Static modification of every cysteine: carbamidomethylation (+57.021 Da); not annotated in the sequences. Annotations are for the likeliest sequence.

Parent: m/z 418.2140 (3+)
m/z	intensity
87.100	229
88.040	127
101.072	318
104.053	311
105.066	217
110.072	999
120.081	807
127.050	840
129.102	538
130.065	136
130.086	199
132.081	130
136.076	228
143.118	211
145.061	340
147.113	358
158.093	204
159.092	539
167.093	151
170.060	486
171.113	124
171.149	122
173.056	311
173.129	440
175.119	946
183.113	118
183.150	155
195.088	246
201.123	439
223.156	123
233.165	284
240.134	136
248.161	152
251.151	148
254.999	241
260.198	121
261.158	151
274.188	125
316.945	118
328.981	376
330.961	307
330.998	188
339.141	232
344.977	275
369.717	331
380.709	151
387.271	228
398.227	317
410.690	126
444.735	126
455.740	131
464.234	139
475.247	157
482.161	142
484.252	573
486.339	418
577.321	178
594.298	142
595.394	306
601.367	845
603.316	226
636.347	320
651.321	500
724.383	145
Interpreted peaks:
y1 +R	175.119
y2 +V	274.188
y3 +L	387.271
y4 +V	486.339
y5 +D	601.367
y6^2 +H	369.717
y7^2 +G	398.227
y8^2 +D	455.740
y9^2 +G	484.252
b2 +GD	173.056
y1-NH3	158.093
y9-H2O^2	475.247
a2	145.061
imm D	88.040
imm H	110.072
Peptide: GDIGDGHDVLVR
Estimated confidence: very high
Modified residues: none; Matched intensity: 32%; Bonds covered: 10 of 11; Precursor neutral mass: 1251.620 Da

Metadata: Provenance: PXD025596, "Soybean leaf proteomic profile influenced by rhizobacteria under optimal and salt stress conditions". The sample was taken from Glycine max. Soybean seeds were inoculated with the rhizobacteria Rhizobium sp. SL42, Hydrogenophaga sp. SL48, or both, with or without Bradyrhizobium japonicum, and grown under optimal or 150 mM NaCl conditions. Leaf proteomes were compared between inoculated and control plants to study growth promotion and salt stress responses. Sample conditions: material: leaf; setting: growth chamber, vermiculite; time: 28 days after planting. The sample was digested using trypsin. Source instrument: Q Exactive HF.